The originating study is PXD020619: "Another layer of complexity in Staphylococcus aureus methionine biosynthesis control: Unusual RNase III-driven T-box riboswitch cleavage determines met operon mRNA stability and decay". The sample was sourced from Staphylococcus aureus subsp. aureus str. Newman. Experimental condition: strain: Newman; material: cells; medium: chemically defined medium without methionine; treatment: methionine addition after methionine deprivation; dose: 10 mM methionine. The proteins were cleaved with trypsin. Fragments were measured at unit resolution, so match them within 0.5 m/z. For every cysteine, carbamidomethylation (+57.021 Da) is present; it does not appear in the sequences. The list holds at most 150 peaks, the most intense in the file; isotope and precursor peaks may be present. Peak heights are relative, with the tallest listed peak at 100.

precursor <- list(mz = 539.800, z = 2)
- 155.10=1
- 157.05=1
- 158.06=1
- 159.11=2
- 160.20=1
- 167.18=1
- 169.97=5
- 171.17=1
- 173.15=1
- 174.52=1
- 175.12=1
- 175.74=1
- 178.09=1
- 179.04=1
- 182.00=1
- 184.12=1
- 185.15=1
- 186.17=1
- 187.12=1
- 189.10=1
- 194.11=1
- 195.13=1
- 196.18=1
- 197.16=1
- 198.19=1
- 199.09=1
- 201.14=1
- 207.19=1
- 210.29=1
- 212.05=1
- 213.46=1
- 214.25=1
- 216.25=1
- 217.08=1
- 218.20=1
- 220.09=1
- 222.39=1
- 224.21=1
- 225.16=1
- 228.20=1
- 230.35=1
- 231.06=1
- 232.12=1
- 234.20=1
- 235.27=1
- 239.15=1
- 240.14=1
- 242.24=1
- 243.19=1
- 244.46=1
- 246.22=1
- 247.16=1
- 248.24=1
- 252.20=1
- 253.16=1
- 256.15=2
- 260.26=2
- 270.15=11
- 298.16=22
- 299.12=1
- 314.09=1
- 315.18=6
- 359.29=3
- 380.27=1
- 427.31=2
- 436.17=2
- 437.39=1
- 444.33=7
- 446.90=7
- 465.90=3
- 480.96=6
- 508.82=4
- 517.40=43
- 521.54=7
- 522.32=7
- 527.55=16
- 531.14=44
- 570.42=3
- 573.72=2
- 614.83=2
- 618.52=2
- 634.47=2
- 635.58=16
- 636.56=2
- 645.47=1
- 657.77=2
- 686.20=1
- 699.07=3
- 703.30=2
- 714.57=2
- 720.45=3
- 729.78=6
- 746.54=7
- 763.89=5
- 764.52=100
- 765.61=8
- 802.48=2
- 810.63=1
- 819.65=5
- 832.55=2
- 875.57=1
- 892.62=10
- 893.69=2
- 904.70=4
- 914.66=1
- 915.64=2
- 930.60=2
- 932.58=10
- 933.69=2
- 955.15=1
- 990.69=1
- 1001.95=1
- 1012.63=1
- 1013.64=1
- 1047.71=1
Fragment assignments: y2 +IK at 260.26 | y3 +V at 359.29 | y5 +FE at 635.58 | y6 +E at 764.52 | y7 +K at 892.62 | y7++ at 446.90 | b2 +WK at 315.18 | b3 +E at 444.33 | b5 +FE at 720.45 | b6 +V at 819.65 | b7 +I at 932.58 | y6-H2O at 746.54 | b2-NH3 at 298.16 | b3-NH3 at 427.31 | parent-H2O++ at 531.14 | y5 isotope at 636.56 | y6 isotope at 765.61 | y7 isotope at 893.69 | b7 isotope at 933.69
Peptide: WKEFEVIK
Reliability: 0.99
Modified residues: none; Chemical formula: C53H79N11O13; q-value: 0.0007; Source protein: DUF2188 domain-containing protein (NWMN_2406, A0A0H3KIU5); Residues: 36-43; Order not fixed by the main ion series: F4-E5